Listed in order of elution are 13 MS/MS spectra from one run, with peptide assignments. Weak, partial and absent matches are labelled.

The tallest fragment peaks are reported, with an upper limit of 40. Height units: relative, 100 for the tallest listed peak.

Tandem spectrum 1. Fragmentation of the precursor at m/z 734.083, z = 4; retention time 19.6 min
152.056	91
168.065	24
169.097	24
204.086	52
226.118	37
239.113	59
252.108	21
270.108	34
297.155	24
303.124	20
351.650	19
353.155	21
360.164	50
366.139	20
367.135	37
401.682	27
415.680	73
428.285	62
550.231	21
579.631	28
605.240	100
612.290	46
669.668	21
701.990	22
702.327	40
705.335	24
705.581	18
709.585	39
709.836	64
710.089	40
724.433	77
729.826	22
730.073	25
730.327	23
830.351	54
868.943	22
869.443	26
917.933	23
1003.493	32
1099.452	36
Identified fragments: nothing assigned
Peptide matches: not identified
Observed mass: 2932.303 Da

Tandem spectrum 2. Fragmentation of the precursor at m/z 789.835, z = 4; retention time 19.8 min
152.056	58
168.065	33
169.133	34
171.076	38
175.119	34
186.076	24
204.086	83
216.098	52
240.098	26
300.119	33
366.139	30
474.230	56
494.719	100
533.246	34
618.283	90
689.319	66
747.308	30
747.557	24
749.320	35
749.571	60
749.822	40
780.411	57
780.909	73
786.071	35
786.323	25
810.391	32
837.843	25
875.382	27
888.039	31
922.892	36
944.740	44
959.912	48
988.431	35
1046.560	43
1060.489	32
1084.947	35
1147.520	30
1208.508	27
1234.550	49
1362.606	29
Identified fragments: nothing assigned
Peptide matches: no peptide assigned
Observed mass: 3155.311 Da

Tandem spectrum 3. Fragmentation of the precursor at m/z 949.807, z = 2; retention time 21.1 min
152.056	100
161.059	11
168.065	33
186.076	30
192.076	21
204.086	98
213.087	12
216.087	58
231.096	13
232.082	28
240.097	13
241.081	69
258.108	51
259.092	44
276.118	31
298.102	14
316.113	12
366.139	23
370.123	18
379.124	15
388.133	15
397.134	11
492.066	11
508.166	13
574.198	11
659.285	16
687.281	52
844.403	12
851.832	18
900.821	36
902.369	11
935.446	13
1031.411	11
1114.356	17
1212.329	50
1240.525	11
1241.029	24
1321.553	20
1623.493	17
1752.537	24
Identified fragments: nothing assigned
Peptide matches: no reliable match
Observed mass: 1897.599 Da

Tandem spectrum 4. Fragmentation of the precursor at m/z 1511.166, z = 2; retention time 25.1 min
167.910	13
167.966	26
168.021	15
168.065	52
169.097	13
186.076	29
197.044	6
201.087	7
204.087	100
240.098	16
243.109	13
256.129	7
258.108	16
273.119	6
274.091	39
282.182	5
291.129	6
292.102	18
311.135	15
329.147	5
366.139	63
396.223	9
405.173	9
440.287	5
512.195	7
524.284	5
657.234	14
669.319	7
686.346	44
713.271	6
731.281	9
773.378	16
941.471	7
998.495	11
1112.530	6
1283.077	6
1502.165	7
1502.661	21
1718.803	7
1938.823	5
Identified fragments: 240.098 b2-H2O, 256.129 PAS internal, 258.108 b2, 273.119 y3-H2O, 282.182 PAL internal, 291.129 y3, 311.135 b3-H2O, 329.147 b3, 396.223 PALN internal, 405.173 y4, 524.284 PALNQ internal, 669.319 y7-NH3, 686.346 y7, 713.271 b7-H2O, 731.281 b7, 773.378 y8, 941.471 y10, 998.495 y11, 1112.530 y12, 1502.165 p-H2O²⁺, 1502.661 p-NH3²⁺, 1718.803 y18
Peptide matches:
1) EQAEGSEPTSGTEGPEHSVNGPASPALNQGS | 90%
PTMs: none
Elemental formula: C122H189N37O53
Matched intensity: 36%
Observed mass: 3020.317 Da
Order not shown by the fragments: E1-Q2, E4-E7, P8-E13, G14-V19, P22-A23, P25-L27, Q29-S31

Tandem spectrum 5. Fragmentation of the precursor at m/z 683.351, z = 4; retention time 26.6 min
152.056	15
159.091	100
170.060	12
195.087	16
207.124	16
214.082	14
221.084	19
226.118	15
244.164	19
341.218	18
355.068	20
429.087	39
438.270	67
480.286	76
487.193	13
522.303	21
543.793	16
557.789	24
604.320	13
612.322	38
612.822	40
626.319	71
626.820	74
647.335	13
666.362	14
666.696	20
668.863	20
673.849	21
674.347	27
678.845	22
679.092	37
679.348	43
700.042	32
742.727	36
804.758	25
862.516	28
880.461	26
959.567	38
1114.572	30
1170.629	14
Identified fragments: 159.091 immonium W, 214.082 b3-H2O, 226.118 PQ internal, 244.164 y2, 341.218 y3, 438.270 y4, 480.286 y9²⁺, 487.193 b5-H2O, 522.303 PPQAK internal, 647.335 y24⁴⁺, 666.362 y19³⁺, 666.696 y19³⁺+i, 678.845 p-H2O⁴⁺, 679.092 p-NH3⁴⁺, 679.348 p-NH3⁴⁺+i, 700.042 y20³⁺, 742.727 y21³⁺, 804.758 y22³⁺, 862.516 y8, 959.567 y9
Peptide matches:
1) GSSSWQTSRPPAQGASWPPQAKPPPK | 90%
PTMs: none
Elemental formula: C122H184N36O36
Matched intensity: 54%
Observed mass: 2729.375 Da
Order not shown by the fragments: G1-S2, S8-W17, P19-K22, P25-K26

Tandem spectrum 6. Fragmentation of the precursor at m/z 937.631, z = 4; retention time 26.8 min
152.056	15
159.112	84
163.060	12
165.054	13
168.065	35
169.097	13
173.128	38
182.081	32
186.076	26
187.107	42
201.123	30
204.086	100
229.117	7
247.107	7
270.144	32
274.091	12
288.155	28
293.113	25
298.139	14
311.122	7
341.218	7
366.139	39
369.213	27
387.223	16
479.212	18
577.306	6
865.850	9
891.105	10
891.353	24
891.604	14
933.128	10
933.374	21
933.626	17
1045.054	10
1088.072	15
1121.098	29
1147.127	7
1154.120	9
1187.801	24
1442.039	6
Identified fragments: nothing assigned
Peptide matches: not identified
Observed mass: 3746.495 Da

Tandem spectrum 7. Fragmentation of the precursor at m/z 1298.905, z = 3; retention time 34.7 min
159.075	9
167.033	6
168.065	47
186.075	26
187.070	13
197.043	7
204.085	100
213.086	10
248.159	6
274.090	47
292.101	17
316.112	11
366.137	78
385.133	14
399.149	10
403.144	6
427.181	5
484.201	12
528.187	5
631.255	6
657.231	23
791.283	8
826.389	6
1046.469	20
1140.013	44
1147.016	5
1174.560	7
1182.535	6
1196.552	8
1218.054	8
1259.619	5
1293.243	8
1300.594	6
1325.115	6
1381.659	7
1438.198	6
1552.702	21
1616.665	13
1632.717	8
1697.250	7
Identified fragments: 159.075 a2, 187.070 b2, 248.159 y2, 316.112 b3, 385.133 b4-H2O, 399.149 PDAD internal, 403.144 b4, 427.181 PDVD internal, 484.201 b5-H2O, 631.255 b6, 791.283 b7, 1046.469 y9, 1140.013 y20²⁺, 1174.560 y10, 1196.552 y21²⁺, 1552.702 y28²⁺, 1616.665 b15, 1632.717 y29²⁺, 1697.250 y30²⁺
Peptide matches:
1) DAESVEC[+57.0215]PDADSLNIPDVDEEGYSIKPETNQNDTK | 90%
PTMs: carbamidomethylation on C7
Elemental formula: C160H248N42O69S
Matched intensity: 35%
Observed mass: 3893.693 Da
Order not shown by the fragments: D1-A2, P8-N14, P16-I25, P27-D33, T34-K35

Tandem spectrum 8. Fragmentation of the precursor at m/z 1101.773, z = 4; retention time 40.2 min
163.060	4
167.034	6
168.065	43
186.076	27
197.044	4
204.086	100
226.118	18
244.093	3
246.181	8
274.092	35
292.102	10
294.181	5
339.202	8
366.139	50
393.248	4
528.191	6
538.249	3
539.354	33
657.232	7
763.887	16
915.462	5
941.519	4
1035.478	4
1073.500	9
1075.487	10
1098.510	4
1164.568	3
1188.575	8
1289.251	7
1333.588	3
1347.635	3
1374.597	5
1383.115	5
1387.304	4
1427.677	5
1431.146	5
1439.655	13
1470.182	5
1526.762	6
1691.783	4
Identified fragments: 244.093 b2, 246.181 y2, 294.181 PPV internal, 339.202 LPQ internal, 393.248 PPVV internal, 538.249 y9²⁺, 539.354 y5, 763.887 y13²⁺, 915.462 y8, 1075.487 y9, 1188.575 y10, 1289.251 b34³⁺, 1333.588 b24²⁺, 1374.597 b25-NH3²⁺, 1383.115 b25²⁺, 1431.146 b26-NH3²⁺, 1439.655 b26²⁺, 1526.762 y13
Peptide matches:
1) QDMGEEAEEEPQKVNGEVSHVDIDVLPQIIC[+57.0215]C[+57.0215]SEPPVVK | 60%
Observed mass: 4403.063 Da

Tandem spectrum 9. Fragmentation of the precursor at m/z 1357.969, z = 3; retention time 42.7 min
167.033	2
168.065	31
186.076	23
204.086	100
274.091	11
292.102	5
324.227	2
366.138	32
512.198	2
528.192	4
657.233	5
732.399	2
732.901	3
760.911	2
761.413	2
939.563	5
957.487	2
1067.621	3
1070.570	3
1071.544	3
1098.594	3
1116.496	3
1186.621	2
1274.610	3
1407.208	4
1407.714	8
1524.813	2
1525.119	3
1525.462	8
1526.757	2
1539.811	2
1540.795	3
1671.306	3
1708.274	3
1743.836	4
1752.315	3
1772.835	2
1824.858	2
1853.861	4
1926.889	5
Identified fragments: nothing assigned
Peptide matches: not identified
Observed mass: 4070.885 Da

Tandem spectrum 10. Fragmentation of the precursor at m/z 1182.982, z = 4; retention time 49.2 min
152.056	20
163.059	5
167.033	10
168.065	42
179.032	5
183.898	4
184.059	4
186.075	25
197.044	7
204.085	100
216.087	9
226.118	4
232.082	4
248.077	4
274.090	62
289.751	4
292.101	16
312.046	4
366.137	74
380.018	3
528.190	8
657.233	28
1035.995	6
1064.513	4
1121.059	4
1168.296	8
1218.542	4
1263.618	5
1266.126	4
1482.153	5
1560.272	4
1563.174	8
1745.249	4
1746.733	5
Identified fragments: nothing assigned
Peptide matches: not identified
Observed mass: 4727.899 Da

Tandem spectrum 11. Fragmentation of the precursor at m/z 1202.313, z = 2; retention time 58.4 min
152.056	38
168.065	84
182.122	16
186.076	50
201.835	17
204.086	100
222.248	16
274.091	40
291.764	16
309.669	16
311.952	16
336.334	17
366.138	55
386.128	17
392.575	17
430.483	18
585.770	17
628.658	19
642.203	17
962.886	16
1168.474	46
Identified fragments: nothing assigned
Peptide matches: no peptide assigned
Observed mass: 2402.611 Da

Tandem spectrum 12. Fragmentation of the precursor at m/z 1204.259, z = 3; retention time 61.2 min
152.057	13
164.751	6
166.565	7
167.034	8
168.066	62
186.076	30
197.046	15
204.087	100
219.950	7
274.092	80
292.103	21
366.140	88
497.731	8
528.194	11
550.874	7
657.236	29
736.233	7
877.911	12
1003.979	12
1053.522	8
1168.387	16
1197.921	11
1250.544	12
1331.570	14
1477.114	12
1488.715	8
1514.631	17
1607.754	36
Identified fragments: nothing assigned
Peptide matches: not identified
Observed mass: 3609.755 Da

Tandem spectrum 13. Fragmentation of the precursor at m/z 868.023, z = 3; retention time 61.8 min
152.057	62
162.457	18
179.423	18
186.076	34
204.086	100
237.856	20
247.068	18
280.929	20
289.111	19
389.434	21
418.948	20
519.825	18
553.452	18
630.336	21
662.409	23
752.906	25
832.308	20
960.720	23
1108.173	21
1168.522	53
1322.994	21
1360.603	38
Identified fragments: nothing assigned
Peptide matches: unidentified
Observed mass: 2601.047 Da

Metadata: Proteins digested either in solution (ISD) or by protein aggregation capture (PAC); optional plasma pretreatments coded SMSC and RPR; LC-MS/MS proteomics. The proteins were cleaved with trypsin. For these spectra the fragmentation method was HCD.